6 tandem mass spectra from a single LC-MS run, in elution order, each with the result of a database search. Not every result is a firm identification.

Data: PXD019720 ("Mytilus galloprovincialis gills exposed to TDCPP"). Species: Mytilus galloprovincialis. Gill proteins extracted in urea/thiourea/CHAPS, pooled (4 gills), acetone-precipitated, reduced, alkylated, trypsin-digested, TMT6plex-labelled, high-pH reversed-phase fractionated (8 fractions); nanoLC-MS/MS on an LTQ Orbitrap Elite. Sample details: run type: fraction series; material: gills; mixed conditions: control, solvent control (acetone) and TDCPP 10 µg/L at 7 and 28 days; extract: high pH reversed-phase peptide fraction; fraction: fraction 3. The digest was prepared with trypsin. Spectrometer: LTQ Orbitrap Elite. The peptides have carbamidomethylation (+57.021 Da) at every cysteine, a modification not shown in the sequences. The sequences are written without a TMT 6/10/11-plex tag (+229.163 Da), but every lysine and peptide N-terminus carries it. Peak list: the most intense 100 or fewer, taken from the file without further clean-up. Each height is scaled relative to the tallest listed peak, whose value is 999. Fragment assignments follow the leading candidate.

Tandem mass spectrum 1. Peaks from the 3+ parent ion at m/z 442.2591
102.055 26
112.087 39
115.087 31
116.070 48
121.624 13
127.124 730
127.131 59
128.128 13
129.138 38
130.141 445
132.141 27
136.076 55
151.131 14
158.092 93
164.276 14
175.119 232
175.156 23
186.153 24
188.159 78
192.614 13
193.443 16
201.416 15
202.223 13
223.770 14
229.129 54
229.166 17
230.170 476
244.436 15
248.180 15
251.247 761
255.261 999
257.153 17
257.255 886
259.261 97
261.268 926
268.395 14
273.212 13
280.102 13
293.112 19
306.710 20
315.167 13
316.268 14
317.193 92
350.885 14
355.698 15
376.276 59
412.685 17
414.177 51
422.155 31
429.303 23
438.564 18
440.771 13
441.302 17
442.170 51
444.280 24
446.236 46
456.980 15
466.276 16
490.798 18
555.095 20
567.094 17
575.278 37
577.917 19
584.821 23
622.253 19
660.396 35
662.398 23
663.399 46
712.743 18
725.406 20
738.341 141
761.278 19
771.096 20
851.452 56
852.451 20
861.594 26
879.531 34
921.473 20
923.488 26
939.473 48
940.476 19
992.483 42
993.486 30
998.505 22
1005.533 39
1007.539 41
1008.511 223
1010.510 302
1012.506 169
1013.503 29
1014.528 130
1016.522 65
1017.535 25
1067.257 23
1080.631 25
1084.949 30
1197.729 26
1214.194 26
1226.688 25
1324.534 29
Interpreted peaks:
y1 +R: 175.119
y3 +AA: 317.193
y4 +E: 446.236
y5 +E: 575.278
y6 +Y: 738.341
b3 +KYE: 879.531
y1-NH3: 158.092
y2-NH3: 229.129
Imm-E: 102.055
Imm-R-NH3: 112.087
Imm-Y: 136.076
intact tag: 230.170
reporter: 127.124
reporter: 127.131
reporter: 128.128
reporter: 129.138
reporter: 130.141
Match: KYEEAAR, probability 85%; or anything else, probability 15%
Monoisotopic mass: 1323.7552 Da | Intensity explained: 29% | Bond coverage: 5 of 6 | Precursor neutral mass: 1323.755 Da | Residues whose order the peaks leave open: none

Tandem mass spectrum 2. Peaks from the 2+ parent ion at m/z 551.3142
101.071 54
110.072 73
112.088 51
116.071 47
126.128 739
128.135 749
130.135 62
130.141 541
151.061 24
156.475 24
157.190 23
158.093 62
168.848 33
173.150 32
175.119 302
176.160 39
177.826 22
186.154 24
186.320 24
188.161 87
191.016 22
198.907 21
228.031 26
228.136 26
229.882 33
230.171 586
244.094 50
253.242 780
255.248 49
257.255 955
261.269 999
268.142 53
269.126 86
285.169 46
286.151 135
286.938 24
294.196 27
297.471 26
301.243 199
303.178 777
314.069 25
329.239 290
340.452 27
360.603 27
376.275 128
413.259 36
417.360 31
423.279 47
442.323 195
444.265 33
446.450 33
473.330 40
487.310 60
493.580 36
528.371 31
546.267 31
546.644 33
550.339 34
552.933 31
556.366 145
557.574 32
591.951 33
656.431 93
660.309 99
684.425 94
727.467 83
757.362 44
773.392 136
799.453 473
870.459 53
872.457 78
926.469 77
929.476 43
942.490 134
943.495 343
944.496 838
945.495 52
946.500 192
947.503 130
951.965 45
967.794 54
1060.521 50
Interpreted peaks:
y1 +R: 175.119
y2 +Q: 303.178
y4 +QD: 546.267
y5 +N: 660.309
y6 +L: 773.392
b1 +V: 329.239
b2 +L: 442.323
b3 +N: 556.366
b4 +Q: 684.425
b5 +D: 799.453
y1-NH3: 158.093
y2-H2O: 285.169
y2-NH3: 286.151
a1: 301.243
a3: 528.371
a4: 656.431
Imm-Q: 101.071
Imm-R-NH3: 112.088
intact tag: 230.171
reporter: 126.128
reporter: 128.135
reporter: 130.135
reporter: 130.141
Match: VLNQDQR, probability 85%; or anything else, probability 15%
Monoisotopic mass: 1100.6141 Da | Intensity explained: 47% | Bond coverage: 6 of 6 | From protein: Hemicentin (MGAL_10B080493, A0A8B6D6P0) | Precursor neutral mass: 1100.614 Da | Residues whose order the peaks leave open: none

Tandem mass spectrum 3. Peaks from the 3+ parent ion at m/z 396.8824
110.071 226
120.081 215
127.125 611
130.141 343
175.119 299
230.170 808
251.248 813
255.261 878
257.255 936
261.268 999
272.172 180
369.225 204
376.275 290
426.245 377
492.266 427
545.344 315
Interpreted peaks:
y1 +R: 175.119
y2 +P: 272.172
y3 +P: 369.225
y4 +G: 426.245
b2 +FD: 492.266
Imm-F: 120.081
intact tag: 230.170
reporter: 127.125
reporter: 130.141
Match: FDDRGPPR, probability 95%
Monoisotopic mass: 1187.6250 Da | Intensity explained: 44% | Bond coverage: 5 of 7 | From protein: Translation initiation factor 4B (MGAL_10B052296, A0A8B6EXI2) | Precursor neutral mass: 1187.625 Da | Residues whose order the peaks leave open: F1-D2, D3-R4

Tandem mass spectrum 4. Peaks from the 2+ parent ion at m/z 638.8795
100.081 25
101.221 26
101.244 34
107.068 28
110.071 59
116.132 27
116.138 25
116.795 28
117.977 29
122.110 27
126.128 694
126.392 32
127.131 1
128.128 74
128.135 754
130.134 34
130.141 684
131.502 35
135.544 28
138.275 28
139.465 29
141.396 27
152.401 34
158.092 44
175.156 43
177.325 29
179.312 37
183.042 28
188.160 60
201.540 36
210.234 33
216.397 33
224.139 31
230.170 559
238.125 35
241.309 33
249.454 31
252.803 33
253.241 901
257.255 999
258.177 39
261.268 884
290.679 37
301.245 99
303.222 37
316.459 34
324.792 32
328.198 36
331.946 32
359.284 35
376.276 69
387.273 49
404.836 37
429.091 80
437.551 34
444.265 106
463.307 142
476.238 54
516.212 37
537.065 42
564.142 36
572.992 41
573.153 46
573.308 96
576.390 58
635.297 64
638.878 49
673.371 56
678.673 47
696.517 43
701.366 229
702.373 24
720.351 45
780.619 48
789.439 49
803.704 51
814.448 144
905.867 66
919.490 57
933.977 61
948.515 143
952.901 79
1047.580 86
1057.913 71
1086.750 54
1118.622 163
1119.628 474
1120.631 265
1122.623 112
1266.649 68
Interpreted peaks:
y1 +K: 376.276
y2 +S: 463.307
y3 +I: 576.390
y6 +DEQ: 948.515
b2 +VD: 444.265
b3 +E: 573.308
b4 +Q: 701.366
b5 +I: 814.448
a1: 301.245
a4: 673.371
parent^2: 638.878
intact tag: 230.170
reporter: 126.128
reporter: 127.131
reporter: 128.128
reporter: 128.135
reporter: 130.134
reporter: 130.141
b4 isotope: 702.373
Match: VDEQISK, probability 75%; or anything else, probability 25%
Precursor neutral mass: 1275.744 Da

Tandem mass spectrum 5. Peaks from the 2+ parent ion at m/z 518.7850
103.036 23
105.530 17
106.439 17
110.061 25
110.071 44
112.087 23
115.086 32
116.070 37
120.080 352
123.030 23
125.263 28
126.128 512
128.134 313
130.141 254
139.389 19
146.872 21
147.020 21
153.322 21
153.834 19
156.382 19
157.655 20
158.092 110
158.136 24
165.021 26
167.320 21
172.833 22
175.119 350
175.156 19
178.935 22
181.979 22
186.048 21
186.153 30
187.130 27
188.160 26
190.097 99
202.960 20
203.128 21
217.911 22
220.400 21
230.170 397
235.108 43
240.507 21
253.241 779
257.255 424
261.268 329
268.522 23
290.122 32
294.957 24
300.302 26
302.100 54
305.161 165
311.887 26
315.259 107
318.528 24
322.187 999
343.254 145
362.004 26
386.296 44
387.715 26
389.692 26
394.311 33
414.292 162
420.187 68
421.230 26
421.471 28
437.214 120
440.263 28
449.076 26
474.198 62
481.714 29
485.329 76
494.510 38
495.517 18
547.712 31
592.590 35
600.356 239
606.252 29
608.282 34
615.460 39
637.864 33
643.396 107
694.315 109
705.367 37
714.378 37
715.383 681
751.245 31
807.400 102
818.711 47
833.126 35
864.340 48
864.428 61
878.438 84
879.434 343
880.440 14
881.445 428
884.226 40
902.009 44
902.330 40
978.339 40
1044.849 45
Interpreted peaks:
y1 +R: 175.119
y2 +F: 322.187
y3 +D: 437.214
y6 +AAD: 694.315
b1 +L: 343.254
b2 +A: 414.292
b3 +A: 485.329
b4 +D: 600.356
b5 +D: 715.383
y1-NH3: 158.092
y2-NH3: 305.161
y3-NH3: 420.187
y5-NH3: 606.252
a1: 315.259
a2: 386.296
internal ADD: 302.100
Imm-R-NH3: 112.087
Imm-F: 120.080
intact tag: 230.170
reporter: 126.128
reporter: 128.134
reporter: 130.141
Match: LAADDFR, probability 70%; or anything else, probability 30%
Precursor neutral mass: 1035.555 Da

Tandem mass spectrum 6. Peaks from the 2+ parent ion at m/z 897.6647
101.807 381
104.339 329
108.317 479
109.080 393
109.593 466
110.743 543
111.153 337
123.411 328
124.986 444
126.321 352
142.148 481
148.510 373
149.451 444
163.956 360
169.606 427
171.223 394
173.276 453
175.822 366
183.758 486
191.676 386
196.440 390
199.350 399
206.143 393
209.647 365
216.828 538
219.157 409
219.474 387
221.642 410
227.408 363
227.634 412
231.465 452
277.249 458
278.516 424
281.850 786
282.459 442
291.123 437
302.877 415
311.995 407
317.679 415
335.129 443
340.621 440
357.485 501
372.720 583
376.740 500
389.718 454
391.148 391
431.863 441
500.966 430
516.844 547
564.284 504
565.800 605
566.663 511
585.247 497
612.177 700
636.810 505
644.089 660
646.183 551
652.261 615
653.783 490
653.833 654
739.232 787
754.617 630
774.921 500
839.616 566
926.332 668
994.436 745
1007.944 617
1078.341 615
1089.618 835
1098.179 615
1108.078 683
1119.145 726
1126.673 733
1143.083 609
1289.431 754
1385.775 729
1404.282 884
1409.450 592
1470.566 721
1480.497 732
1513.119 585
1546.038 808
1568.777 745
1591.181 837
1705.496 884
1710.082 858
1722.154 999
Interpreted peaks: nothing assigned
Match: unidentified
Precursor neutral mass: 1793.315 Da